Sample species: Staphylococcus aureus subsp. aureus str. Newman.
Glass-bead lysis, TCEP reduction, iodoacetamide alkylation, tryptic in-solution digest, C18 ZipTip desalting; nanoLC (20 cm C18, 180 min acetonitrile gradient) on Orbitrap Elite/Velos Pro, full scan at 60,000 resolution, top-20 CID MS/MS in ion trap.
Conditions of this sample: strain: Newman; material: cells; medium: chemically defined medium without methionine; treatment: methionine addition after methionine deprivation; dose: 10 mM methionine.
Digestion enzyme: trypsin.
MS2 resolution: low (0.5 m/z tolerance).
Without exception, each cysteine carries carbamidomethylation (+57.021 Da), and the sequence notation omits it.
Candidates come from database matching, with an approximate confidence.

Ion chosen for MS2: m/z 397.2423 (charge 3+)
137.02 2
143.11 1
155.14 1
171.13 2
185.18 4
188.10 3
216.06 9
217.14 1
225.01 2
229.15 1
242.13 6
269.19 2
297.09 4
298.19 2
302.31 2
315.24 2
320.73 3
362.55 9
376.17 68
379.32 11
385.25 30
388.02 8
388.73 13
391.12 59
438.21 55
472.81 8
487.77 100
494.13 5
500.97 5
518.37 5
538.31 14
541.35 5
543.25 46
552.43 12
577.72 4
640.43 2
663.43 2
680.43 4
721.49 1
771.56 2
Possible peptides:
1. NTVVK(+8)VEGISK(+8) (almost certain)
Modified residues: a heavy SILAC label on K5 and a heavy SILAC label on K11
Explained intensity: 53%
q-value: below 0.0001
Source protein: Large ribosomal subunit protein uL6 (rplF, A6QJ77)
Position in protein: 128-138
Neutral mass: 1188.705 Da
Stretches of unproven order: E7-I9
Marked peaks: 188.10 -> a2; 216.06 -> b2; 242.13 -> y2; 297.09 -> b3-H2O; 320.73 -> y6++; 388.73 -> y7++; 391.12 -> p-H2O+++; 438.21 -> y8++; 487.77 -> y9++; 518.37 -> b10++; 538.31 -> y10++; 541.35 -> y5